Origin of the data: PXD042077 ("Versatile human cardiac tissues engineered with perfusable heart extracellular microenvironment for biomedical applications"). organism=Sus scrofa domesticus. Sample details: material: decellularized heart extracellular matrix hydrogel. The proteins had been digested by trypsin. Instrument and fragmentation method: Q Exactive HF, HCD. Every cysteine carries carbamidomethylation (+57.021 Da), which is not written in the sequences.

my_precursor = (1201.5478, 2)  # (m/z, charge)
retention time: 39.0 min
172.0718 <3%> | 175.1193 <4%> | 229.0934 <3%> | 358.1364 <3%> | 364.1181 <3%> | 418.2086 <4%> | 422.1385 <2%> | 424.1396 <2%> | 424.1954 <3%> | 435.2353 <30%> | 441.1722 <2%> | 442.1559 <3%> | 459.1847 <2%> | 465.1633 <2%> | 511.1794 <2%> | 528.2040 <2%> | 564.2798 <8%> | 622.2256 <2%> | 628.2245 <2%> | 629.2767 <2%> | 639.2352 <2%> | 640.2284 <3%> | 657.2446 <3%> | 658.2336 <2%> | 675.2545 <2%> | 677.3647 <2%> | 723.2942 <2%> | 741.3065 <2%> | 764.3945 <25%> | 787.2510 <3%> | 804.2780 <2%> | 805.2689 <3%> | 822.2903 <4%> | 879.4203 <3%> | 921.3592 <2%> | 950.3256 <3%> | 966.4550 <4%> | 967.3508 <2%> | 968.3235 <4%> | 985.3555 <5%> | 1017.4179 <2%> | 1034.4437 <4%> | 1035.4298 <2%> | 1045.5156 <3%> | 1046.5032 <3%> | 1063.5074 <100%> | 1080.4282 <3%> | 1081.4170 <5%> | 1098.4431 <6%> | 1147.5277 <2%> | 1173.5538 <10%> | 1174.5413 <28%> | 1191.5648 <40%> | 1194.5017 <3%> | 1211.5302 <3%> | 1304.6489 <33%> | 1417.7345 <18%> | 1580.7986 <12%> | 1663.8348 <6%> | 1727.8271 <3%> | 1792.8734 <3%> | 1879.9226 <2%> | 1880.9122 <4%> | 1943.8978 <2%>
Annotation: 175.12 -> y1 | 435.24 -> y3 | 564.28 -> y4 | 677.36 -> y5 | 764.39 -> y6 | 879.42 -> y7 | 966.46 -> y8 | 1063.51 -> y9 | 1191.56 -> y10 | 1304.65 -> y11 | 1417.73 -> y12 | 1580.80 -> y13 | 1727.83 -> y14 | 1943.90 -> y16 | 172.07 -> b2 | 229.09 -> b3 | 358.14 -> b4 | 459.18 -> b5 | 675.25 -> b7 | 822.29 -> b8 | 985.36 -> b9 | 1098.44 -> b10 | 1211.53 -> b11 | 418.21 -> y3-NH3 | 1173.55 -> y10-H2O | 1174.54 -> y10-NH3 | 1663.83 -> y14-CH4SO | 1792.87 -> y15-CH4SO | 441.17 -> b5-H2O | 442.16 -> b5-NH3 | 528.20 -> b6-H2O | 657.24 -> b7-H2O | 658.23 -> b7-NH3 | 804.28 -> b8-H2O | 805.27 -> b8-NH3 | 921.36 -> b9-CH4SO | 967.35 -> b9-H2O | 968.32 -> b9-NH3 | 1034.44 -> b10-CH4SO | 1080.43 -> b10-H2O | 1081.42 -> b10-NH3 | 1147.53 -> b11-CH4SO | 1194.50 -> b11-NH3 | 364.12 -> internal SEM(ox) | 465.16 -> internal TSEM(ox) | 629.28 -> internal PSDSIE
Top candidate: NGGETSEM(ox)YLIQPSDSIEPYR
Conf.: very strong, 99%
Modifications: oxidation on M8
Calculated mass: 2401.0744 Da
Matched intensity: 90%
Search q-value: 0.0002